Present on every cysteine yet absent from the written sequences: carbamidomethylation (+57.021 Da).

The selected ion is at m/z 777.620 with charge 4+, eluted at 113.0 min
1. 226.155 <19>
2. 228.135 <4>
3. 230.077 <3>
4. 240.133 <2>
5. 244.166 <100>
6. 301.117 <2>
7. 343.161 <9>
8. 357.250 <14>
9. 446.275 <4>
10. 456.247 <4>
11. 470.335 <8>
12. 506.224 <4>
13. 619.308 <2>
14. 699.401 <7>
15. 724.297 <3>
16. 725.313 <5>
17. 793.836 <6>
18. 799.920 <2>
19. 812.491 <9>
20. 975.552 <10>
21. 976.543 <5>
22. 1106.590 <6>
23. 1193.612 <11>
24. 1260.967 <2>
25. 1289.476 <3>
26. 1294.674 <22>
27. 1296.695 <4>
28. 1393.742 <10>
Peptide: GGDRGFRGDGSTDNGHQVTSMYLNDLLPK (fairly high, 90%)
Modified residues: none; Chemical formula: C130H203N41O46S; Cleavages seen: 13 of 28; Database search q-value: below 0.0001; Protein: Uncharacterized protein (LtaPh_0503500, A0A640K7X8); Organism: Leishmania tarentolae; Observed mass: 3106.451 Da
Annotation:
| m/z | ion |
|---|---|
| 226.155 | y(2)-18 |
| 228.135 | int(QV) |
| 230.077 | b(3) |
| 244.166 | y(2) |
| 343.161 | int(LND) |
| 357.250 | y(3) |
| 456.247 | int(LNDL) |
| 470.335 | y(4) |
| 506.224 | int(YLND) |
| 699.401 | y(6) |
| 725.313 | b(15)(2+) |
| 793.836 | b(16)(2+) |
| 812.491 | y(7) |
| 975.552 | y(8) |
| 1106.590 | y(9) |
| 1193.612 | y(10) |
| 1294.674 | y(11) |
| 1393.742 | y(12) |

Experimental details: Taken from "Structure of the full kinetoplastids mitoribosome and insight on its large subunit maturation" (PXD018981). Species listed for the study: Leishmania tarentolae and Trypanosoma cruzi cruzi. Protease used: trypsin. Acquisition details: instrument Q Exactive, fragmentation HCD.